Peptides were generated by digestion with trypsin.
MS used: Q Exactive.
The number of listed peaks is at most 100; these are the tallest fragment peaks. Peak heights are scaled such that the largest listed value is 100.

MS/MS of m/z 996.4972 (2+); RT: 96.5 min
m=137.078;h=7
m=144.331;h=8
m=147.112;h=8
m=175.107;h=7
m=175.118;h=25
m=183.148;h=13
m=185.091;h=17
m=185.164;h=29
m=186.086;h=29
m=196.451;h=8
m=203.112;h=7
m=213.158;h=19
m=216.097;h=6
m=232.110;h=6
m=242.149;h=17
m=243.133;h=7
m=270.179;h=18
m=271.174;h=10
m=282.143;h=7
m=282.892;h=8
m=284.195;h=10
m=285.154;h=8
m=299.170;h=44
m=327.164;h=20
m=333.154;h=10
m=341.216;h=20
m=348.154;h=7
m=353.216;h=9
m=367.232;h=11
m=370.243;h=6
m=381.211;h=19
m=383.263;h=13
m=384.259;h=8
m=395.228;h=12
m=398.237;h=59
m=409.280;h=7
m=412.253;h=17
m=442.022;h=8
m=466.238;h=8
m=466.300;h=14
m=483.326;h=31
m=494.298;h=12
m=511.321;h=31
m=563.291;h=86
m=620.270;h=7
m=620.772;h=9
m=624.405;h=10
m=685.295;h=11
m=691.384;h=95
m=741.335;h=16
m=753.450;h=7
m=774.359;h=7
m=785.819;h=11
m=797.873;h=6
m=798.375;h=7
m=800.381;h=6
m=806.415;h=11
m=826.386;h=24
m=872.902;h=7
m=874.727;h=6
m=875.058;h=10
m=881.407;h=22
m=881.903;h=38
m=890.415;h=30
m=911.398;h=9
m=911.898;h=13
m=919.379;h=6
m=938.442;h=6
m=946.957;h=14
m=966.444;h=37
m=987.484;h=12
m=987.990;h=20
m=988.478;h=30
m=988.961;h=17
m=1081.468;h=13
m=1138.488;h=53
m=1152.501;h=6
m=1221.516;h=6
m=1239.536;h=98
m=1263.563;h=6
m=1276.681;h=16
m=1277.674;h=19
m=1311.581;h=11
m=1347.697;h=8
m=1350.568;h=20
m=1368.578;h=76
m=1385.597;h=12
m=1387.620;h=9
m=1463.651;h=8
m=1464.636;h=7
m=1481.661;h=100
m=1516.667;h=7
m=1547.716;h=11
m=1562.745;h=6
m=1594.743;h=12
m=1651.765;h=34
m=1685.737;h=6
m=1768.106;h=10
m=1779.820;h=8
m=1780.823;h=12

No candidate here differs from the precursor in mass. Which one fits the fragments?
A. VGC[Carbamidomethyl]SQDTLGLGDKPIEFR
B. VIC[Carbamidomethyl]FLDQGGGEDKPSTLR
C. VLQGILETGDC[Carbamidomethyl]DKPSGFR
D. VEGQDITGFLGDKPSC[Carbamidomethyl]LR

Choice C (VLQGILETGDC[Carbamidomethyl]DKPSGFR).

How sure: 99%
Annotation: y1 = 175.118, internal-PS = 185.091, a2 = 185.164, internal-QG = 186.086, b2 = 213.158, internal-LQ = 242.149, internal-LE = 243.133, internal-GIL = 284.195, internal-LQG = 299.170, b3 = 341.216, a4 = 370.243, b4-NH3 = 381.211, b4 = 398.237, internal-LQGI = 412.253, y4 = 466.238, a5 = 483.326, b5-NH3 = 494.298, b5 = 511.321, y5 = 563.291, y11++ = 620.270, y11++ M+1 = 620.772, b6 = 624.405, y6 = 691.384, y13++ = 741.335, b7 = 753.450, y14++ = 797.873, y14++ M+1 = 798.375, y7 = 806.415, y15++ = 826.386, y16-H2O++ = 881.407, y16-NH3++ = 881.903, y16++ = 890.415, y17-NH3++ = 938.442, y17++ = 946.957, y8 = 966.444, p-H2O++ = 987.484, p-H2O++ M+1 = 987.990, y9 = 1081.468, y10 = 1138.488, y11-H2O = 1221.516, y11 = 1239.536, y12-H2O = 1350.568, y12 = 1368.578, y13-H2O = 1463.651, y13-NH3 = 1464.636, y13 = 1481.661, y14 = 1594.743, y15 = 1651.765, y16 = 1779.820, y16 M+1 = 1780.823